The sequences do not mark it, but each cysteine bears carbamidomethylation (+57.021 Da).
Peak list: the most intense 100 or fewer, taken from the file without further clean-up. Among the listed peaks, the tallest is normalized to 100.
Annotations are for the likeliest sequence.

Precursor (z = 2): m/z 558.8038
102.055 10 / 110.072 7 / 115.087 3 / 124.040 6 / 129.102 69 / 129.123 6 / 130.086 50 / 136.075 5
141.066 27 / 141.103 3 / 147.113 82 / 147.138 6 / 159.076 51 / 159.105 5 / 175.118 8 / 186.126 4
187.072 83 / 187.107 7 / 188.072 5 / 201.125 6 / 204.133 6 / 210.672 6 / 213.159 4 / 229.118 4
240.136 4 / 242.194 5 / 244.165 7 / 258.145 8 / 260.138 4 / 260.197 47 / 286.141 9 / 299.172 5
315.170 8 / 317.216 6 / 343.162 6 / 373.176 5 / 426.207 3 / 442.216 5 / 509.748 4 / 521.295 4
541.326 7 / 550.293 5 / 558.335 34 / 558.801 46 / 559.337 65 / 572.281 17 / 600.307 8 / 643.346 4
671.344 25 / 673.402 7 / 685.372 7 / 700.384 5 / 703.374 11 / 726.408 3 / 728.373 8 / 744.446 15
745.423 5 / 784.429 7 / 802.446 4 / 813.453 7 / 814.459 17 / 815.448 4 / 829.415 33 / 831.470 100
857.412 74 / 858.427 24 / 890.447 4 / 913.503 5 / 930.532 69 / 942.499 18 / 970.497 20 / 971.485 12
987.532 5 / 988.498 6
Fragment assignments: 831.470 [y7], 187.072 [b2], 147.113 [y1], 857.412 [b8], 129.102 [y1-H2O], 930.532 [y8], 159.076 [a2], 130.086 [y1-NH3], 260.197 [y2], 558.801 [precursor(2+)], 829.415 [a8], 970.497 [b9], 942.499 [a9], 744.446 [y6], 102.055 [imm. E], 286.141 [b3], 258.145 [a3], 728.373 [b7], 600.307 [b6], 187.107 [internal-VS], 673.402 [y5], 813.453 [y7-H2O], 201.125 [internal-EV-CO], 913.503 [y8-NH3], 550.293 [precursor-NH3(2+)], 373.176 [b4], 521.295 [y9-H2O(2+)], 229.118 [internal-EV]
Candidates, best first:
  GEVSARQELK, probability 99%
Formula: C46H81N15O17
Cleavages seen: 8 of 9

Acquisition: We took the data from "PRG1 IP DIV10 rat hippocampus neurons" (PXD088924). Sample source (organism): Rattus norvegicus. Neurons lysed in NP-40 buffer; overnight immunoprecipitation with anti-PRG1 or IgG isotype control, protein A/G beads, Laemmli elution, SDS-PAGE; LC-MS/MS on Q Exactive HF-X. Sample details: material: primary hippocampal neurons, immunoprecipitate; time: 10 days in vitro. Cleaved with trypsin. Instrument = Q Exactive HF-X. Fragment peaks have been charge-reduced to 1+ wherever their charge could be determined.